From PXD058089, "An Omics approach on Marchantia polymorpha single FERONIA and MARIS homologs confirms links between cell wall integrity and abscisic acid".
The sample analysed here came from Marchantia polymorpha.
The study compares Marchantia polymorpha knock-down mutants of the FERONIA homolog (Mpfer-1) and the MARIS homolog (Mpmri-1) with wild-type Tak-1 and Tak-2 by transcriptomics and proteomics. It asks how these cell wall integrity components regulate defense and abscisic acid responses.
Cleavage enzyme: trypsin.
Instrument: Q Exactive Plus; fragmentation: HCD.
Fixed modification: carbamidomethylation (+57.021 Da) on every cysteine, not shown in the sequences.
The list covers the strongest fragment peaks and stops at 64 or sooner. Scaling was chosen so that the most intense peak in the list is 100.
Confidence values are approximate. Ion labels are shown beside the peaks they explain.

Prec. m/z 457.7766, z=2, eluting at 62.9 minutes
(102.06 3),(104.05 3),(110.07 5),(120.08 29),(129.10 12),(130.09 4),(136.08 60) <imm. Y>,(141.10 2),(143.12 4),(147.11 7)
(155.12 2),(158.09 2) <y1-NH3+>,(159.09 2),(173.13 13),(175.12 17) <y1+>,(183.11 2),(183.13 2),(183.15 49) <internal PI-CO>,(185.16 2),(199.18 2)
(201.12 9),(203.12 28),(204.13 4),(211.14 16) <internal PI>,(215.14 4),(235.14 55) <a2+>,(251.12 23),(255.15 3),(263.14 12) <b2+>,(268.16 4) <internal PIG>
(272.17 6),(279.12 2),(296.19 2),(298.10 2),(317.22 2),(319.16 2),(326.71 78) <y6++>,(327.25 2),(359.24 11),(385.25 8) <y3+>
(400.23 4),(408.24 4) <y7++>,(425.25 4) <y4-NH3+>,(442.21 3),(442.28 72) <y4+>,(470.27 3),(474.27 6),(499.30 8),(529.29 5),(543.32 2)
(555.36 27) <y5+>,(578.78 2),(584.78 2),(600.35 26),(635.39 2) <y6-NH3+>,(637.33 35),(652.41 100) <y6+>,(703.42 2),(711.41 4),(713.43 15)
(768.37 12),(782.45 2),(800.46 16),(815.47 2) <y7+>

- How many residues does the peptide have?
  8 amino acid residues.

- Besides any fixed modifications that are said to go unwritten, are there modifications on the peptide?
  No.

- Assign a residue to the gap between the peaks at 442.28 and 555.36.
  Between the peaks lies a gap of 113.08, matching leucine or isoleucine (L/I), for which the residue mass is 113.08.

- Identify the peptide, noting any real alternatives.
  VYPIGPLR
Estimated probability: 0.98
Likely interfering peptide: FMYDLAR (2+, m/z 458.22): b2+ 279.12, y3+ 359.24, y4+ 474.27, y5+ 637.33, y6+ 768.37